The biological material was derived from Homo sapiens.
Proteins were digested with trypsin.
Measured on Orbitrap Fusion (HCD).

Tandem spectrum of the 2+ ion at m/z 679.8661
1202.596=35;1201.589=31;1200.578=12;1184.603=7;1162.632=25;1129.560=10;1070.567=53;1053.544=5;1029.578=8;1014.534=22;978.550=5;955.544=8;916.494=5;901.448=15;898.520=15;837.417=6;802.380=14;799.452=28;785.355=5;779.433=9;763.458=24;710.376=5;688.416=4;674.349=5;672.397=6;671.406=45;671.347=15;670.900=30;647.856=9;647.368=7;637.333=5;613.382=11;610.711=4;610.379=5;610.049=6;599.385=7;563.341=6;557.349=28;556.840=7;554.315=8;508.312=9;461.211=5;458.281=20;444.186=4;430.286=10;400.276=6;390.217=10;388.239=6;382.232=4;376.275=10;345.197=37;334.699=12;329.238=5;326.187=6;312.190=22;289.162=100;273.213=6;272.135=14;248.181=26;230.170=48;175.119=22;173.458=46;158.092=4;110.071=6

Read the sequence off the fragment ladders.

For precursor m/z 679.8661 and charge 2+: neutral mass 1357.718 Da.

We read the y series from the C-terminus, starting from water plus a proton (19.018):
y1 175.119: +156.101 = R
y2 289.162: +114.043 = N
y4 461.211: +172.049 = a gap that may be D + G (this step gives no order)
y? 802.380: +341.169 = residues left unassigned
y? 901.448: +99.068 = V
y? 1014.534: +113.086 = L/I
Last y ion to MH+: 344.19 = D with the terminal +229.16

Reading the b ions from the N-terminus, with a proton (1.007) as the start:
b1 345.197: +344.190 = D with the terminal +229.16
b2 458.281: +113.084 = L/I
b3 557.349: +99.068 = V
b5 799.452: +242.103 = a gap that may be N + Q (this step gives no order)
b6 898.520: +99.068 = V
b7 955.544: +57.024 = G
b8 1070.567: +115.023 = D
b9 1184.603: +114.036 = N
Last b ion to whole peptide (MH+, less water): 156.11 = R

Partial sequence: [+229.1629]-DLV<gap 242.103>VGDNR. Leu and Ile weigh the same, so both are written L.

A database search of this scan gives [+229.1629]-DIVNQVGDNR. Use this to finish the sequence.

The gap of 242.103 is NQ, calculated 242.102.
The peptide's calculated mass is 1357.715 Da.

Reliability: secure
Peak identities: y1 = 175.119; y2 = 289.162; y4 = 461.211; y7 = 802.380; y8 = 901.448; y9 = 1014.534; b1 = 345.197; b2 = 458.281; b3 = 557.349; b5 = 799.452; b6 = 898.520; b7 = 955.544; b8 = 1070.567; b9 = 1184.603; y1-NH3 = 158.092; y2-NH3 = 272.135; y4-NH3 = 444.186; y7-NH3 = 785.355; b8-NH3 = 1053.544; a2 = 430.286; p-NH3^2+ = 671.347; tag ion = 230.170